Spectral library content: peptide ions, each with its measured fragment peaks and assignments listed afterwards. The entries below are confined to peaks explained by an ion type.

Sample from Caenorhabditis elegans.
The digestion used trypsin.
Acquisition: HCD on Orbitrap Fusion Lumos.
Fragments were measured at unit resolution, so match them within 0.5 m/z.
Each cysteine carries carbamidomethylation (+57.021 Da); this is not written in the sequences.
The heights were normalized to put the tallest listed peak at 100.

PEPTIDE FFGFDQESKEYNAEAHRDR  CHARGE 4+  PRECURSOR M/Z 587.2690
924.81,13 y15++
867.23,6 y14++
802.79,4 y13++
738.62,14 y12++
734.05,34 y18+++
695.12,4 y11++
684.97,100 y17+++
666.05,15 y16+++
631.08,6 y10++
616.92,14 y15+++
578.57,8 y14+++
327.90,3 y5++
295.19,4 b2
267.18,24 a2
Confidence in the match: confident, 99%

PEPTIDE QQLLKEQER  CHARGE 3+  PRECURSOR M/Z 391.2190
802.52,16 y6
690.42,12 y5 isotope
689.46,52 y5
562.12,19 y4 isotope
561.25,100 y4
458.50,18 y7++
432.46,45 y3
415.24,10 y3-NH3
401.87,36 y6++
385.35,53 prec-H2O+++
352.18,36 b3-H2O
345.31,65 y5++
304.17,17 y2
257.18,8 b2
242.24,12 b4++
240.11,35 b2-NH3
239.17,28 b2-H2O
Confidence in the match: confident, 99%

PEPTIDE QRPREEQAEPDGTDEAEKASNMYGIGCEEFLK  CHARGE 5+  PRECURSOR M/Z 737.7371
1053.49,25 y9 isotope
1052.46,46 y9
995.49,10 y8 or b8
969.77,29 b17++
905.55,18 b16++
897.72,48 y24+++ or b24+++
883.47,40 y7 isotope
882.44,100 y7
878.66,15 b23+++
870.18,27 b15++
824.33,42 b22+++
805.48,15 b14++
780.67,40 b21+++
748.02,9 b13++
734.44,9 prec-H2O^5
668.96,31 b11++
665.46,9 y5
562.92,38 b9++
536.33,8 y4
498.45,14 b8++ or y8++
441.89,8 y7++
413.48,8 y6++
407.35,8 y3
Confidence in the match: confident, 99%

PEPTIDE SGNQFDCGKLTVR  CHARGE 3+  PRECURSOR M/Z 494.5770
948.49,14 y8
833.43,12 y7
698.08,26 y12++
673.33,28 y6
669.65,18 y11++
612.45,26 y10++
548.53,100 y9++
488.35,39 y4
474.97,99 y8++
417.44,65 y7++
375.30,26 y3
337.17,12 y6++
274.13,11 y2
259.06,17 b3
Confidence in the match: confident, 99%

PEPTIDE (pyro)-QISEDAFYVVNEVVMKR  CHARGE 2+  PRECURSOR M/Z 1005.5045
1383.93,23 y11
1237.66,22 y10 isotope
1236.70,82 y10
1074.76,26 y9 isotope
1073.67,100 y9
974.57,97 y8
875.43,37 y7
774.34,64 b7
727.85,32 y12++
627.30,88 b6
556.33,63 b5
441.13,39 b4
434.52,41 y3
Confidence in the match: confident, 99%